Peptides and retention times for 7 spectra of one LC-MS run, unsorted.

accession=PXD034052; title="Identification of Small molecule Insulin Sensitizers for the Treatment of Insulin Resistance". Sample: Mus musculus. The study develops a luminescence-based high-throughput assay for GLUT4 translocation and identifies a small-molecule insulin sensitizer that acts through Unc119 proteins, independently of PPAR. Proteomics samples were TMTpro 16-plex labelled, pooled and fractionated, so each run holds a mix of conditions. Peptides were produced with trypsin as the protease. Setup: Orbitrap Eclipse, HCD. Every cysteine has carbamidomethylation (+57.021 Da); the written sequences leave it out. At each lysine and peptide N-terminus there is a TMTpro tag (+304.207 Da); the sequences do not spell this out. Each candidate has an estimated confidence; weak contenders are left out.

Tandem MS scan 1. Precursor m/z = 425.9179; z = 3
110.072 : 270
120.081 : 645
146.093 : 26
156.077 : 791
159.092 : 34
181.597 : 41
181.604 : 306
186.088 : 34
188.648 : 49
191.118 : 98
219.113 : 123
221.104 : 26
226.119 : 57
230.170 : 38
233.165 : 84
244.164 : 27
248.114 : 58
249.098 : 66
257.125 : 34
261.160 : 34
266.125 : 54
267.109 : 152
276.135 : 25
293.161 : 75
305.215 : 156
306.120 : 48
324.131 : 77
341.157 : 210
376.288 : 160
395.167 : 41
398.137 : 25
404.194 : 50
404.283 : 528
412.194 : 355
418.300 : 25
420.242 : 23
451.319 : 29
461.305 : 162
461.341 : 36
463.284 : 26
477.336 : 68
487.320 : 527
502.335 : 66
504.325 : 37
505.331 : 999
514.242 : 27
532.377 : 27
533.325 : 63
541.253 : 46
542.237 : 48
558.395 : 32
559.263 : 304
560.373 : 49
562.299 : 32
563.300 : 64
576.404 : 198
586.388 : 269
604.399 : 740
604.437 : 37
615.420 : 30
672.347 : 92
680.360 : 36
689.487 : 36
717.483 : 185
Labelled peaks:
  156.077 y1 +H
  341.157 y3 +GQ
  412.194 y4 +A
  559.263 y5 +F
  672.347 y6 +L
  404.283 b1 +V
  505.331 b2 +T
  604.399 b3 +V
  717.483 b4 +L
  266.125 y2-H2O
  267.109 y2-NH3
  324.131 y3-NH3
  395.167 y4-NH3
  542.237 y5-NH3
  487.320 b2-H2O
  586.388 b3-H2O
  376.288 a1
  477.336 a2
  576.404 a3
  689.487 a4
  420.242 p-NH3+++
  186.088 int. GQ
  191.118 int. FA-CO
  219.113 int. FA
  233.165 int. LF-CO
  257.125 int. AGQ
  261.160 int. LF
  276.135 int. FAG
  404.194 int. FAGQ
  110.072 Imm-H
  120.081 Imm-F
  305.215 tag ion
Sequence: VTVLFAGQH
Conf.: confident
Eluted at 39.0 min

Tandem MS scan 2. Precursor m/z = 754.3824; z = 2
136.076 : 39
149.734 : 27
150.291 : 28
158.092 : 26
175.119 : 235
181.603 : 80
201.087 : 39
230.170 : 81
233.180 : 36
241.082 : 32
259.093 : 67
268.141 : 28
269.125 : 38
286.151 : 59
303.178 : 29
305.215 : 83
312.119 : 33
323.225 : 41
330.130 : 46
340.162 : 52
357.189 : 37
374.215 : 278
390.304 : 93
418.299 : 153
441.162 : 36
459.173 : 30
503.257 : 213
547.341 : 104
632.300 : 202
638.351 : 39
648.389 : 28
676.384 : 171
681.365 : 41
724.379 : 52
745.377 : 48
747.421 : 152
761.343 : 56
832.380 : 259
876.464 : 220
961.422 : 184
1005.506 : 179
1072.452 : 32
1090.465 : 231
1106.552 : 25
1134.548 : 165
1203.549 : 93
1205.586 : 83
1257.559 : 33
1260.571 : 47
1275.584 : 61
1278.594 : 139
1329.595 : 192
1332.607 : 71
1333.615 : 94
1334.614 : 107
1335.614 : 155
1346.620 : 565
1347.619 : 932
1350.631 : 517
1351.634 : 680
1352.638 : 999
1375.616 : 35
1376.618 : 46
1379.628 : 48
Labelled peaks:
  175.119 y1 +R
  303.178 y2 +Q
  374.215 y3 +A
  503.257 y4 +E
  632.300 y5 +E
  761.343 y6 +E
  832.380 y7 +A
  961.422 y8 +E
  1090.465 y9 +E
  418.299 b1 +L
  547.341 b2 +E
  676.384 b3 +E
  747.421 b4 +A
  876.464 b5 +E
  1005.506 b6 +E
  1134.548 b7 +E
  1205.586 b8 +A
  158.092 y1-NH3
  286.151 y2-NH3
  357.189 y3-NH3
  1072.452 y9-H2O
  390.304 a1
  648.389 a3
  1106.552 a7
  745.377 p-H2O++
  312.119 int. EEA-H2O
  330.130 int. EEA
  459.173 int. EEAE
  305.215 tag ion
Sequence: LEEAEEEAQR
Conf.: confident
Eluted at 9.7 min

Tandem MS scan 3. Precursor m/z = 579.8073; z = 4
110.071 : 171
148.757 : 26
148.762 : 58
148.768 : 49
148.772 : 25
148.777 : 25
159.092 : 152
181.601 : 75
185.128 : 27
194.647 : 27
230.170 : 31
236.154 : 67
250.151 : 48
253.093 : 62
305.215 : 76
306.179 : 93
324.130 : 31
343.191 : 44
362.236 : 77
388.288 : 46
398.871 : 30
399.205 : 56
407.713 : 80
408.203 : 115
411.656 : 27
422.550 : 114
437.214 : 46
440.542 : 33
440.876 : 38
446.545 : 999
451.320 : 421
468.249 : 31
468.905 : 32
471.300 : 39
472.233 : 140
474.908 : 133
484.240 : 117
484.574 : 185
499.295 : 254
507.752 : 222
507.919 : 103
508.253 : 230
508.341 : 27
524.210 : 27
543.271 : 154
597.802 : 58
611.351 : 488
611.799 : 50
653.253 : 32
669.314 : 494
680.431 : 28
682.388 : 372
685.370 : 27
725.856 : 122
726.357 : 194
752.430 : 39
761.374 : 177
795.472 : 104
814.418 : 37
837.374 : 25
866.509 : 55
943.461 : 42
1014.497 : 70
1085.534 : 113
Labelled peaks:
  451.320 y1 +K
  611.351 y2 +C
  306.179 y2++
  682.388 y3 +A
  795.472 y4 +L
  866.509 y5 +A
  362.236 b1 +G
  499.295 b2 +H
  250.151 b2++
  685.370 b3 +W
  343.191 b3++
  814.418 b4 +E
  407.713 b4++
  943.461 b5 +E
  472.233 b5++
  1014.497 b6 +A
  507.752 b6++
  1085.534 b7 +A
  543.271 b7++
  611.799 b8++ +H
  408.203 b8+++
  669.314 b9++ +D
  446.545 b9+++
  725.856 b10++ +L
  484.240 b10+++
  761.374 b11++ +A
  507.919 b11+++
  471.300 a2
  185.128 int. LA
  253.093 int. HD
  324.130 int. AHD
  437.214 int. AHDL
  110.071 Imm-H
  159.092 Imm-W
  305.215 tag ion
  484.574 b10+++ isotope
  508.253 b6++ isotope
  726.357 b10++ isotope
Sequence: GHWEEAAHDLALACK
Conf.: confident
Eluted at 30.0 min

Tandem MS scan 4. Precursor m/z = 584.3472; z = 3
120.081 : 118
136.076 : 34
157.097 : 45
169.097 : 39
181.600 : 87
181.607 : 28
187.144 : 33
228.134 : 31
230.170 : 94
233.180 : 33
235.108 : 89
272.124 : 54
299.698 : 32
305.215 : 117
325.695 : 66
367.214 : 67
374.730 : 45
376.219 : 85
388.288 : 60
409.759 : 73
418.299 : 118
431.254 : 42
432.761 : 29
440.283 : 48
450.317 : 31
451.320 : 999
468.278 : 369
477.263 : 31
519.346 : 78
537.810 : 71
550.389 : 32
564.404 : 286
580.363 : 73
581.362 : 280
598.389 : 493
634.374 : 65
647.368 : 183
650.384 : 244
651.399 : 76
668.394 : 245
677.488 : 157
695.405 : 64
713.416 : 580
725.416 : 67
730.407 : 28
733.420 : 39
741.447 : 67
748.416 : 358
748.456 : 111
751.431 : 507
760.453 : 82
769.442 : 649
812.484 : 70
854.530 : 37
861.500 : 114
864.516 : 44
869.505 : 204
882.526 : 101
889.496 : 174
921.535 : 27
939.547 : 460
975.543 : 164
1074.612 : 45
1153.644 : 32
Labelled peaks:
  451.320 y1 +K
  598.389 y2 +F
  299.698 y2++
  713.416 y3 +D
  812.484 y4 +V
  869.505 y5 +G
  468.278 b1 +Y
  581.362 b2 +I
  668.394 b3 +S
  769.442 b4 +T
  882.526 b5 +I
  939.547 b6 +G
  1153.644 b8 +VD
  695.405 y3-H2O
  650.384 b3-H2O
  751.431 b4-H2O
  864.516 b5-H2O
  921.535 b6-H2O
  440.283 a1
  741.447 a4
  854.530 a5
  157.097 int. GV
  272.124 int. GVD
  120.081 Imm-F
  136.076 Imm-Y
  305.215 tag ion
Sequence: YISTIGVDFK
Conf.: confident
Eluted at 54.2 min

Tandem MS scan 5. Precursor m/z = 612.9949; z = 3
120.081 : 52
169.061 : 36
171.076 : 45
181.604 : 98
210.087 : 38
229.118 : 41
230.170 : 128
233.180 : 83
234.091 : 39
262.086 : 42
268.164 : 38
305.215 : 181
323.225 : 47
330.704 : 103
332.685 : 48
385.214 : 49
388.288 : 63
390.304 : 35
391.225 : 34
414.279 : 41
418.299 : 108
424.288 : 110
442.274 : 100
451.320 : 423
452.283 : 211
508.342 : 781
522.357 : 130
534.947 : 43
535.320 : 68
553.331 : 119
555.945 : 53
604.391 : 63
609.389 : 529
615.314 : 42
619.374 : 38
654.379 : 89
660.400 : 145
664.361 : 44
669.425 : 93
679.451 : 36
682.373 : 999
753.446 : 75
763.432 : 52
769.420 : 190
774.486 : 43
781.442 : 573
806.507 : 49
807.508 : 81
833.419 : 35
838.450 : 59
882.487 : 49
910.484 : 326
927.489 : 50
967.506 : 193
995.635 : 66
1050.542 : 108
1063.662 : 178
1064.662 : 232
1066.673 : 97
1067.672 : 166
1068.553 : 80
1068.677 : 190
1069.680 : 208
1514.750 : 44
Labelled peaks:
  451.320 y1 +K
  508.342 y2 +G
  609.389 y3 +T
  769.420 y4 +C
  385.214 y4++
  927.489 y6 +GT
  452.283 b1 +F
  553.331 b2 +T
  682.373 b3 +E
  781.442 b4 +V
  910.484 b5 +E
  967.506 b6 +G
  1068.553 b7 +T
  535.320 b2-H2O
  664.361 b3-H2O
  763.432 b4-H2O
  1050.542 b7-H2O
  424.288 a1
  654.379 a3
  753.446 a4
  882.487 a5
  229.118 int. EV
  234.091 int. TC-CO
  262.086 int. TC
  120.081 Imm-F
  305.215 tag ion
Sequence: FTEVEGTCTGK
Conf.: confident
Eluted at 18.7 min

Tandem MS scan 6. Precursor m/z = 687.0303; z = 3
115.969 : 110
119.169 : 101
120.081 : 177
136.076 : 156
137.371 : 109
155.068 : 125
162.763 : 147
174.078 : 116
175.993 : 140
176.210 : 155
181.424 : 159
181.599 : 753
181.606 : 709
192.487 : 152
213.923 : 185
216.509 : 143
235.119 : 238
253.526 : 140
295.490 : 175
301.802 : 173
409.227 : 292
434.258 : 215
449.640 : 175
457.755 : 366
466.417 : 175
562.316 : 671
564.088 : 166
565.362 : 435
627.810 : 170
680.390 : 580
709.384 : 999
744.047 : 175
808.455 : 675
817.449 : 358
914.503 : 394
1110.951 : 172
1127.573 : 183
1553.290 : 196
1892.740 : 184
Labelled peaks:
  565.362 y2 +NK
  680.390 y3 +D
  817.449 y4 +H
  409.227 y4++
  914.503 y5 +P
  457.755 y5++
  434.258 b1 +E
  562.316 b2 +Q
  709.384 b3 +F
  808.455 b4 +V
  1127.573 b7-H2O
  235.119 int. PH
  120.081 Imm-F
  136.076 Imm-Y
Sequence: EQFVYSSPHDNK
Conf.: confident
Eluted at 12.0 min

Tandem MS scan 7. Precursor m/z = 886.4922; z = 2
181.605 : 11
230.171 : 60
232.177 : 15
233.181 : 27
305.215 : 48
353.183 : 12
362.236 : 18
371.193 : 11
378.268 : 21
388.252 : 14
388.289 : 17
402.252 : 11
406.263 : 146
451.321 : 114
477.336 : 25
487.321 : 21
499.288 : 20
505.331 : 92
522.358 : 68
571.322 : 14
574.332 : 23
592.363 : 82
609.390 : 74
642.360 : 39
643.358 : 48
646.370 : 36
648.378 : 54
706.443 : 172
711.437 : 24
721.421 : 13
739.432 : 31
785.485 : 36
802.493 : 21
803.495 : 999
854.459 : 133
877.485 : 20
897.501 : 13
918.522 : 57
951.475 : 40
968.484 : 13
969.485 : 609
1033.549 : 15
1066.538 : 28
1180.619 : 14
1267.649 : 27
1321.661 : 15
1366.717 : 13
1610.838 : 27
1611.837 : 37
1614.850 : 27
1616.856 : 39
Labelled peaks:
  451.321 y1 +K
  522.358 y2 +A
  609.390 y3 +S
  706.443 y4 +P
  803.495 y5 +P
  402.252 y5++
  918.522 y6 +D
  1033.549 y7 +D
  1180.619 y8 +F
  1267.649 y9 +S
  1366.717 y10 +V
  406.263 b1 +T
  505.331 b2 +V
  592.363 b3 +S
  739.432 b4 +F
  854.459 b5 +D
  969.485 b6 +D
  1066.538 b7 +P
  1321.661 b10 +PSA
  785.485 y5-H2O
  487.321 b2-H2O
  721.421 b4-H2O
  951.475 b6-H2O
  378.268 a1
  477.336 a2
  711.437 a4
  877.485 p-H2O++
  353.183 int. PPSA
  305.215 tag ion
Sequence: TVSFDDPPSAK
Conf.: confident
Eluted at 22.6 min